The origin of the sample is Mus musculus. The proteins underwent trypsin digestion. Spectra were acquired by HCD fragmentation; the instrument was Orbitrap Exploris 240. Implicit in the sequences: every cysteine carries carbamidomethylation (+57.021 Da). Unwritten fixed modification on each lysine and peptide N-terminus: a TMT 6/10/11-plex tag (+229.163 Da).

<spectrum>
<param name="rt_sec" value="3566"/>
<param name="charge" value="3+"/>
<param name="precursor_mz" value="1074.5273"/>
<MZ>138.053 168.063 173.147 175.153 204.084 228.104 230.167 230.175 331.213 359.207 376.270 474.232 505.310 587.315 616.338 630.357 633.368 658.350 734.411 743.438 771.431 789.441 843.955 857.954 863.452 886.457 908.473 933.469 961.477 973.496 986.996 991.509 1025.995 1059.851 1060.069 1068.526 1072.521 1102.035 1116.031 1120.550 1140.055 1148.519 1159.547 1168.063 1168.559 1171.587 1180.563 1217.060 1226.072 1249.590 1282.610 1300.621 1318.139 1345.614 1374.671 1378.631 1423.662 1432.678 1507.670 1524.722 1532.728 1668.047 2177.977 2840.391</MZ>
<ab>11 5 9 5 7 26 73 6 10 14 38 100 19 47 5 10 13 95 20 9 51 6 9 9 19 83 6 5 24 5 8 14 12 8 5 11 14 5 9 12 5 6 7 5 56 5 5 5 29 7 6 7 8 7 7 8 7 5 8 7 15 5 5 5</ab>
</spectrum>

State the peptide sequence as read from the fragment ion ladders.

Converting the precursor at m/z 1074.5273 (3+) to neutral mass gives 3220.560 Da.

y-ion ladder, read starting at the C-terminus, from H2O plus a proton (19.018):
y1 376.270: +357.252 = K(+229.16)
y2 505.310: +129.040 = E
y3 633.368: +128.058 = Q
y4 734.411: +101.043 = T
y5 863.452: +129.041 = E
y6 991.509: +128.057 = Q
y7 1120.550: +129.041 = E
y8 1249.590: +129.040 = E
y9 1378.631: +129.041 = E
y10 1507.670: +129.039 = E
From the last y ion up to MH+: 1713.90 = residues left unassigned

b series, read from the N-terminus, starting from a proton (1.007):
b1 359.207: +358.200 = E with the terminal +229.16
b2 474.232: +115.025 = D
b3 587.315: +113.083 = L/I
b4 658.350: +71.035 = A
b5 771.431: +113.081 = L/I
b6 886.457: +115.026 = perhaps D
b 1072.521: +186.064 = possibly W, or A + D, or E + G
b 1171.587: +99.066 = V
b 1300.621: +129.034 = E

Between the cleavages of b 1300.621 and y 1507.670, by the precursor mass: 414.28 = possibly G + K(+229.16)

These singly charged ions give only part of the sequence: EDLAL<gap 115.026><gap 186.064>VE<gap 414.28>EEEEQETQEK. L = Leu or Ile.

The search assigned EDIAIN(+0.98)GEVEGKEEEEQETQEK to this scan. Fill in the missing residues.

115.026 Da is N(+0.98), whose residues add up to 115.027.
186.064 Da is GE, whose residues add up to 186.064.
414.28 Da is GK(+229.16), whose residues add up to 414.279.
Calculated mass 3220.608 Da; observed 3220.560 Da.

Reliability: 0.99
Identified fragments:
- 230.167: tag ion
- 331.213: a1
- 359.207: b1
- 376.270: y1
- 474.232: b2
- 505.310: y2
- 587.315: b3
- 616.338: y3-NH3
- 630.357: a4
- 633.368: y3
- 658.350: b4
- 734.411: y4
- 743.438: a5
- 771.431: b5
- 857.954: b12++
- 863.452: y5
- 886.457: b6
- 961.477: y12++
- 973.496: y6-H2O
- 986.996: b14++
- 991.509: y6
- 1025.995: y13++
- 1068.526: precursor-H2O+++
- 1072.521: b8
- 1116.031: b16++
- 1120.550: y7
- 1140.055: y15++
- 1159.547: y16-H2O++
- 1168.559: y16++
- 1171.587: b9
- 1217.060: y17-H2O++
- 1226.072: y17++
- 1249.590: y8
- 1282.610: y18++
- 1300.621: b10
- 1318.139: y19++
- 1374.671: y20++
- 1378.631: y9
- 1423.662: b21++
- 1507.670: y10